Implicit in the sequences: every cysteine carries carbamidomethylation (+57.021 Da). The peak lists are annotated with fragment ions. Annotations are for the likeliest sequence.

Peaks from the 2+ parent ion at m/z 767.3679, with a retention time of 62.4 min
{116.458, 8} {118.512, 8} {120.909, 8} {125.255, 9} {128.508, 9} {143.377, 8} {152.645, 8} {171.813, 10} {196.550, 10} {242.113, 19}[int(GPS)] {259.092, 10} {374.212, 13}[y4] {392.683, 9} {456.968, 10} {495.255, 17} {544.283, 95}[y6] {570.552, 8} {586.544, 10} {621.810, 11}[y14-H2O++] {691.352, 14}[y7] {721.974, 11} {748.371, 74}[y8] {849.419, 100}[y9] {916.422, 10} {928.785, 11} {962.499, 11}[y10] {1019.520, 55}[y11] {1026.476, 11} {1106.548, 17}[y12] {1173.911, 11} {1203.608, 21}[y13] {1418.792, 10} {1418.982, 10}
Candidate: GDTGPSGLTGFP(+15.99)GAAGR [0.70]

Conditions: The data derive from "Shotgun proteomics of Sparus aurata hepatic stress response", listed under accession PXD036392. Origin (species): Sparus aurata. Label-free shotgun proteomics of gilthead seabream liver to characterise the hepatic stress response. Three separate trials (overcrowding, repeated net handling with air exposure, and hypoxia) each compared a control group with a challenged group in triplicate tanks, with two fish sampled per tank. Conditions of this sample: material: liver; trial: hypoxia; time: 48 h. The proteins were cleaved with trypsin. For these measurements the instrument was Q Exactive.